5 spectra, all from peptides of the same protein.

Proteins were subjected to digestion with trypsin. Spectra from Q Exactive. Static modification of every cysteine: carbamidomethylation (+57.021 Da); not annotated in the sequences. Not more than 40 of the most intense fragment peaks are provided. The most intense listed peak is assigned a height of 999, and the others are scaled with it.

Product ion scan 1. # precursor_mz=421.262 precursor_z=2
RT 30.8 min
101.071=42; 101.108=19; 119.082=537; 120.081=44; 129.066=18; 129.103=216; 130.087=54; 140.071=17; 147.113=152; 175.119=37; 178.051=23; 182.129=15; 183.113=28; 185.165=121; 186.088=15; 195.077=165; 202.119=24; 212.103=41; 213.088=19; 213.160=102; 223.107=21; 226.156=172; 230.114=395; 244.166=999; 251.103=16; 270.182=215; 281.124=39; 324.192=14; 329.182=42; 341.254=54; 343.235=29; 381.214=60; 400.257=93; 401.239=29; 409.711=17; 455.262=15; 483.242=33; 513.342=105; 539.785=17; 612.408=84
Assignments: y1 147.11, y2 244.17, y3 343.24, y4 400.26, y5 513.34, y6 612.41, b2 230.11, b3 329.18, y1-H2O 129.10, y1-NH3 130.09, y2-H2O 226.16, b2-H2O 212.10, b2-NH3 213.09, a2 202.12, int. VI-CO 185.17, int. VI 213.16, int. VIG 270.18, imm(Q) 101.07, imm(K) 101.11
Putative peptide: TQVIGVPK
Conf.: high

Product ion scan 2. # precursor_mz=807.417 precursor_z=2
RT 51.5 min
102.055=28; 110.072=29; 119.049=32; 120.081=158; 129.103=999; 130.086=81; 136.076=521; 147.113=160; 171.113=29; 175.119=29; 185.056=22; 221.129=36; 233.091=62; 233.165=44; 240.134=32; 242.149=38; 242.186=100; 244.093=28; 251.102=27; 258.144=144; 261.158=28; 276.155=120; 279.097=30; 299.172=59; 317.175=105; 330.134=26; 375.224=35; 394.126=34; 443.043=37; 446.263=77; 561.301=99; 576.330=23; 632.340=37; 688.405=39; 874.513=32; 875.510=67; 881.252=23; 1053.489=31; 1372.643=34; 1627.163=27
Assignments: y1 147.11, y2 276.16, y3 375.22, y4 561.30, y5 632.34, y8 1053.49, y11 1372.64, b2 242.19, y1-H2O 129.10, y1-NH3 130.09, y2-H2O 258.14, imm(E) 102.06, imm(F) 120.08, imm(Y) 136.08
Putative peptide: LKTFAEEYAWVEK
Conf.: high

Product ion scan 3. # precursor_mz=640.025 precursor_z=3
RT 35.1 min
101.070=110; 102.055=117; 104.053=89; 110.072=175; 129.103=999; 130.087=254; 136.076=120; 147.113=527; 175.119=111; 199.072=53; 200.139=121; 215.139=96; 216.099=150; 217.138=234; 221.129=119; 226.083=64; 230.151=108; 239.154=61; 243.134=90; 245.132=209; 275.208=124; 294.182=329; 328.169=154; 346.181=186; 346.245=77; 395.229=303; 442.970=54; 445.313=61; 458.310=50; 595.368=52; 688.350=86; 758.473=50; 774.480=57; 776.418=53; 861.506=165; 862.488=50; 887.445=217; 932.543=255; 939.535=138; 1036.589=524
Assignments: y1 147.11, y2 275.21, y3 346.25, y4 445.31, y7 774.48, y8 861.51, y9 932.54, b2 230.15, b6 688.35, b8 887.45, y1-H2O 129.10, y1-NH3 130.09, imm(Q) 101.07, imm(E) 102.06
Putative peptide: TKIETDAQVASSLEVAKK
Conf.: high

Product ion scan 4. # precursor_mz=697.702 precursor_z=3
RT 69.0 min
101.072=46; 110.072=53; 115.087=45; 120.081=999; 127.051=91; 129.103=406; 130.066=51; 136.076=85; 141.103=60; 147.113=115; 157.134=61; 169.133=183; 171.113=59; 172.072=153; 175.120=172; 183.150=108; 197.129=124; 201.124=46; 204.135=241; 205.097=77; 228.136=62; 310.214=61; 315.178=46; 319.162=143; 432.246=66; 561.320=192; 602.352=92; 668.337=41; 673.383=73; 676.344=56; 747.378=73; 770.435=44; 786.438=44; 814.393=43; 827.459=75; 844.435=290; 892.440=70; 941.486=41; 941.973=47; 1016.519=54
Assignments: y1 147.11, y2 204.14, y3 319.16, y4 432.25, y6 602.35, y7 673.38, y8 770.44, y9 827.46, b2 172.07, y1-H2O 129.10, b7-H2O 668.34, int. GL 171.11, int. FG 205.10, int. LN 228.14, imm(F) 120.08
Putative peptide: GNADSKLFGFLNGPAGLIDGK
Conf.: high

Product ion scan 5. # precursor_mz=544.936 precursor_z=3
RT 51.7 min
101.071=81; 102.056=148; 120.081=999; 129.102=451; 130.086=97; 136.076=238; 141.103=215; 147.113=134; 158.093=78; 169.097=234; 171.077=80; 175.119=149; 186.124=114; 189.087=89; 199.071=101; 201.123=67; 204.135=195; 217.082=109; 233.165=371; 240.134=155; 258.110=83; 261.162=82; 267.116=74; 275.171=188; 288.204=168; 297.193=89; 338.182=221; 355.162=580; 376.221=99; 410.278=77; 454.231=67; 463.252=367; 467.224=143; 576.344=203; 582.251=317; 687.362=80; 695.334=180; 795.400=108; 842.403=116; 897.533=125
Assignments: y1 175.12, y2 338.18, y3 467.22, y4 582.25, y5 695.33, y6 842.40, y1-NH3 158.09, int. DAA 258.11, imm(E) 102.06, imm(F) 120.08, imm(Y) 136.08
Putative peptide: YKEIDAAFIDEYR
Conf.: high

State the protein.
Pyrophosphate--fructose 6-phosphate 1-phosphotransferase (pfp, A0A0B7GS32, Treponema phagedenis).

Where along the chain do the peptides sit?
GNADSKLFGFLNGPAGLIDGK (100-120), YKEIDAAFIDEYR (121-133), TKIETDAQVASSLEVAKK (146-163), TQVIGVPK (195-202), LKTFAEEYAWVEK (341-353).

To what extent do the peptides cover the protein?
Covered: 73 of 555 residues = 13%.